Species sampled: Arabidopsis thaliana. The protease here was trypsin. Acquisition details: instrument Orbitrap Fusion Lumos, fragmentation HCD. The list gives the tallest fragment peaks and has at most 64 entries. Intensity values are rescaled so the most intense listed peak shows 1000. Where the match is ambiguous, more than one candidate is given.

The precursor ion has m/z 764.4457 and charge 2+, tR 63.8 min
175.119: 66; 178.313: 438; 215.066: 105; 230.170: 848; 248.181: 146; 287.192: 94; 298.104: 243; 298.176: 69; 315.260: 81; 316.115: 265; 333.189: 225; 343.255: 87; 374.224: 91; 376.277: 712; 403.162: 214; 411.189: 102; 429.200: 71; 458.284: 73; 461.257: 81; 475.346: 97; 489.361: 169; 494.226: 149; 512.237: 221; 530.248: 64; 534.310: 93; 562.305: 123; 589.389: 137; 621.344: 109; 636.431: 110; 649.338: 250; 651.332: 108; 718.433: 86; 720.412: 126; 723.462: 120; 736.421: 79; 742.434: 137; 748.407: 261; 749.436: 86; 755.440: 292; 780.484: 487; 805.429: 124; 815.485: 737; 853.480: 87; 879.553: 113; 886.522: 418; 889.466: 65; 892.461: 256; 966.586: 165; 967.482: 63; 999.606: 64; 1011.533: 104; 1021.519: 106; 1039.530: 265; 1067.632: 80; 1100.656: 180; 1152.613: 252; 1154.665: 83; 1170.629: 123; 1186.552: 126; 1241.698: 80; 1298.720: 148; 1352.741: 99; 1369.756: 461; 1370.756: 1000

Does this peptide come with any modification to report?
Yes, a TMT 6/10/11-plex tag on the N-terminus and a TMT 6/10/11-plex tag on K11.

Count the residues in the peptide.
A total of 11 residues.

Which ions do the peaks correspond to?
[(230.17, "cleaved tag"), (287.19, "b1"), (374.22, "b2"), (376.28, "y1"), (461.26, "b3"), (489.36, "y2"), (534.31, "a4"), (562.31, "b4"), (621.34, "a5"), (636.43, "y3"), (649.34, "b5"), (720.41, "a6"), (723.46, "y4"), (748.41, "b6"), (755.44, "p-H2O++"), (780.48, "y5"), (805.43, "b7"), (879.55, "y6"), (892.46, "b8"), (966.59, "y7"), (1011.53, "a9"), (1021.52, "b9-H2O"), (1039.53, "b9"), (1067.63, "y8"), (1152.61, "b10"), (1154.67, "y9"), (1241.70, "y10")]

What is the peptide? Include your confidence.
{"(tmt)-GSSTSVGSFLK(tmt)": 0.99}

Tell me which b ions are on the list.
b1, b2, b3, b4, b5, b6, b7, b8, b9 and b10.

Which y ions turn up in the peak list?
y1, y2, y3, y4, y5, y6, y7, y8, y9 and y10.